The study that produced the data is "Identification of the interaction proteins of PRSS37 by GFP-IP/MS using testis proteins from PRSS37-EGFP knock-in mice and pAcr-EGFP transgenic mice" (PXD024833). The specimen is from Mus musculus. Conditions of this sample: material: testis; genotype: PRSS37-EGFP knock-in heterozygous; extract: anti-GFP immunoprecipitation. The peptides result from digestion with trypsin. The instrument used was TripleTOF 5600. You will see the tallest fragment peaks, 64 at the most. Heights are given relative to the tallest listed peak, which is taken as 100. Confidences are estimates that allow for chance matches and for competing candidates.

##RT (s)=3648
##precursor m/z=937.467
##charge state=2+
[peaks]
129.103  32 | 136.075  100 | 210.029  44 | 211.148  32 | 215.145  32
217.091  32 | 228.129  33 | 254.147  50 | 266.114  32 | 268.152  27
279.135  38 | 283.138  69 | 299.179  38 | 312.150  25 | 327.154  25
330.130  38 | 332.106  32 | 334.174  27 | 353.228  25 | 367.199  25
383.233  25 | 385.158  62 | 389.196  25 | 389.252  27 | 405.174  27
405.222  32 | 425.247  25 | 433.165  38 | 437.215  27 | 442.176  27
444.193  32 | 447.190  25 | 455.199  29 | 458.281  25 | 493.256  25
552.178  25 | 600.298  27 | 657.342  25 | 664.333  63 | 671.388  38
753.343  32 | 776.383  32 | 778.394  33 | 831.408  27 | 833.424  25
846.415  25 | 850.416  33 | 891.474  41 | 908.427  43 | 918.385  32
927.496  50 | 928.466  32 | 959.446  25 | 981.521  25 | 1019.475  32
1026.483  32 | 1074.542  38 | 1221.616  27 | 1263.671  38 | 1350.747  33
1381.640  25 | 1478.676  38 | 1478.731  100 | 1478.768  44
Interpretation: QGPLPC[Carbamidomethyl]FFGAQGPQITR 0.90
Formula: C84H128N24O23S; Theoretical neutral mass: 1872.9305 Da; Share of listed intensity explained: 17%; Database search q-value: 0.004; Species: Mus musculus; Precursor neutral mass: 1872.919 Da; Residues whose order the peaks leave open: Q1-P3, P5-C6, G9-Q11, G12-Q14, I15-R17
Matched peaks: [(389.252, "y3"), (671.388, "y6"), (927.496, "y9"), (1221.616, "y11"), (1478.731, "y13"), (283.138, "b3"), (266.114, "b3-NH3"), (928.466, "precursor-H2O++")]